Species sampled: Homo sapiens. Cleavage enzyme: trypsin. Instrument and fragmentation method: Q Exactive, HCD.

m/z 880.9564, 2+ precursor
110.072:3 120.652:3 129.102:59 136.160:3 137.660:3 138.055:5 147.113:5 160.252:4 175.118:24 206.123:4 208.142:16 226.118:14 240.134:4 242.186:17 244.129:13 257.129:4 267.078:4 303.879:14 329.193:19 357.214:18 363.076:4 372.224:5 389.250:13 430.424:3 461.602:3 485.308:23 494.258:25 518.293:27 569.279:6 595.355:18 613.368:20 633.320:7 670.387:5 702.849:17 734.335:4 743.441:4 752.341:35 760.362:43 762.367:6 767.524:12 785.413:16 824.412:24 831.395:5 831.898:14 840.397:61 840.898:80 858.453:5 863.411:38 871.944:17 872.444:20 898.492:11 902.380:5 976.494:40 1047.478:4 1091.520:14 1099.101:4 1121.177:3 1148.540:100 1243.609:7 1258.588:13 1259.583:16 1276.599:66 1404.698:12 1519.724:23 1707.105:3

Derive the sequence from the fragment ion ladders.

Precursor (2+) at m/z 880.9564: neutral mass 1759.898 Da.

y series | from C-terminus | start H2O + H+ (19.018):
y1 175.118: +156.100 = R
y3 389.250: +214.132 = a gap (could be L/I + T, in either order)
y4 518.293: +129.043 = E
y5 633.320: +115.027 = D
y6 762.367: +129.047 = E
y7 863.411: +101.044 = T
y8 976.494: +113.083 = L/I
y9 1091.520: +115.026 = D
y10 1148.540: +57.020 = G
y11 1276.599: +128.059 = Q
y12 1404.698: +128.099 = K
y13 1519.724: +115.026 = D
Mass difference, last y ion to MH+: 241.18 = a gap (could be K + L/I, in either order)

The b series goes from the N-terminus, and its starting value is a proton (1.007):
b2 242.186: +241.179 = a gap (could be K + L/I, in either order)
b3 357.214: +115.028 = D
b4 485.308: +128.094 = K
b5 613.368: +128.060 = Q
b6 670.387: +57.019 = G
b7 785.413: +115.026 = D
b8 898.492: +113.079 = L/I
b 1243.609: +345.117 = an unassigned stretch

Sequence with mass gaps: [241.179]DKQGDLTEDE[214.132]R. Each L may be isoleucine.

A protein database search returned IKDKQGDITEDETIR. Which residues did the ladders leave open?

241.179: IK, 241.179 by calculation
214.132: TI, 214.132 by calculation
Whole peptide: calculated 1759.895 Da, measured 1759.898.

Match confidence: 0.99
Fragment matches: y1+ 175.118; y3+ 389.250; y4+ 518.293; y5+ 633.320; y6+ 762.367; y7+ 863.411; y8+ 976.494; y9+ 1091.520; y10+ 1148.540; y11+ 1276.599; y12+ 1404.698; y12++ 702.849; y13+ 1519.724; y13++ 760.362; y14++ 824.412; b2+ 242.186; b3+ 357.214; b4+ 485.308; b5+ 613.368; b6+ 670.387; b7+ 785.413; b8+ 898.492; b11+ 1243.609; y3-NH3+ 372.224; y11-H2O+ 1258.588; y11-NH3+ 1259.583; b5-H2O+ 595.355; precursor-H2O++ 871.944; precursor-NH3++ 872.444; internal KD 244.129